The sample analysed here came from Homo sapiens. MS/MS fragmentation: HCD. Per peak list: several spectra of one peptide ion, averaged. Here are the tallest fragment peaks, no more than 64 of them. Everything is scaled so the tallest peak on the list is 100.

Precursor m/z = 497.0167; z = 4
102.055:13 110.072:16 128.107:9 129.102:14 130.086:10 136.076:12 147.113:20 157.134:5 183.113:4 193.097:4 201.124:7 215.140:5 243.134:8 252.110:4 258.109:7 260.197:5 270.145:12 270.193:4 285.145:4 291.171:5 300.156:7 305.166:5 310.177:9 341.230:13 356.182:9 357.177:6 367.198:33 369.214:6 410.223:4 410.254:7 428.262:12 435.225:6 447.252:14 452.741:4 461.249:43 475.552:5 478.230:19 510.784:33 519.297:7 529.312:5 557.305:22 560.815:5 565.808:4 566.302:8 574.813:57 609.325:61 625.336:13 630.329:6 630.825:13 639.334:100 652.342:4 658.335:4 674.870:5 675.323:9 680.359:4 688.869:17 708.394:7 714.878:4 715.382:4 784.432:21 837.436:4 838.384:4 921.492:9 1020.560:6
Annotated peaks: 147.113: y1; 310.177: y2; 367.198: y3; 609.325: y5; 305.166: y5++; 708.394: y6; 837.436: y7; 658.335: y11++; 714.878: y12++; 270.193: b2; 341.230: b3; 428.262: b4; 557.305: b5; 784.432: b7; 921.492: b8; 461.249: b8++; 1020.560: b9; 510.784: b9++; 574.813: b10++; 639.334: b11++; 688.869: b12++; 129.102: y1-H2O; 130.086: y1-NH3; 478.230: y4-H2O; 410.254: b4-H2O; 452.741: b8-NH3++; 565.808: b10-H2O++; 566.302: b10-NH3++; 630.329: b11-H2O++; 630.825: b11-NH3++; 680.359: b12-NH3++; 529.312: a5; 215.140: internal EL-CO; 243.134: internal EL; 252.110: internal NH; 258.109: internal QE; 300.156: internal LEG; 357.177: internal ELN; 102.055: immonium E; 110.072: immonium H; 136.076: immonium Y; 715.382: y12++ M+1
Peptide call: RLASELNHVQEVLEGYK
Chance of being right: 0.99
Molecular formula: C87H141N25O28 | Monoisotopic mass: 1984.0378 Da | Order not fixed by the main ion series: R1-L2, L13-E14